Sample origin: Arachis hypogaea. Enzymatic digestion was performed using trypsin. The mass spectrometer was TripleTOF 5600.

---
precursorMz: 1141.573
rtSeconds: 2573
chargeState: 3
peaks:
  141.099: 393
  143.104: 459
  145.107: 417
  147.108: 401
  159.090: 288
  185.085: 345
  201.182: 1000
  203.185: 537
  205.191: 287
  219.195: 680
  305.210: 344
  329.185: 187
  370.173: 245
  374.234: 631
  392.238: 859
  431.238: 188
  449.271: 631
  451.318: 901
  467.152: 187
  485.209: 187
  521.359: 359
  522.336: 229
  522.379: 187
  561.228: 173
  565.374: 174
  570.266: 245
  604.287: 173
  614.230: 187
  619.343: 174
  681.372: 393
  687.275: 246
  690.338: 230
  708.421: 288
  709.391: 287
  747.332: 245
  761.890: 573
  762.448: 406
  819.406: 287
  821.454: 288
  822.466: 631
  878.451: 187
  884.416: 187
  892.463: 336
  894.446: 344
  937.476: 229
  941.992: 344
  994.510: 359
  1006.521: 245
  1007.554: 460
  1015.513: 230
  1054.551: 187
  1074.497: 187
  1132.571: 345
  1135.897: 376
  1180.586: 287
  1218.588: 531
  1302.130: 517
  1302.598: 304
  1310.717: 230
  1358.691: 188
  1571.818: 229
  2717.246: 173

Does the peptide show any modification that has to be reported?
Yes. On the peptide: an iTRAQ 8-plex tag on the N-terminus and an iTRAQ 8-plex tag on K26.

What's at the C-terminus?
That is lysine (K).

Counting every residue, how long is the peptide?
Its length is 26 residues.

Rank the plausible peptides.
[iTRAQ8plex]-SGPYGQIFRPDNFVFGQSGAGNNWAK[iTRAQ8plex]
How sure: very high

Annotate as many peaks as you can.
W immonium = 159.090, whole tag = 305.210, b(1)+ = 392.238, b(2)+ = 449.271, y(1)+ = 451.318, y(3)+ = 708.421, b(4)+ = 709.391, b(11)++ = 761.890, y(4)+ = 822.466, b(13)++ = 892.463, b(6)+ = 894.446, b(14)++ = 941.992, b(15)-H2O++ = 1006.521, b(7)+ = 1007.554, b(15)++ = 1015.513, p-NH3+++ = 1135.897, b(9)+ = 1310.717

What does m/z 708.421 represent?
The ion observed at m/z 708.421 is y(3)+. It represents the last 3 residues (WAK), charge 1+.

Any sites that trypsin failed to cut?
The peptide contains none.

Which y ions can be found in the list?
y1, y3 and y4.

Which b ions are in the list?
b1, b2, b4, b6, b7, b9, b11, b13, b14 and b15.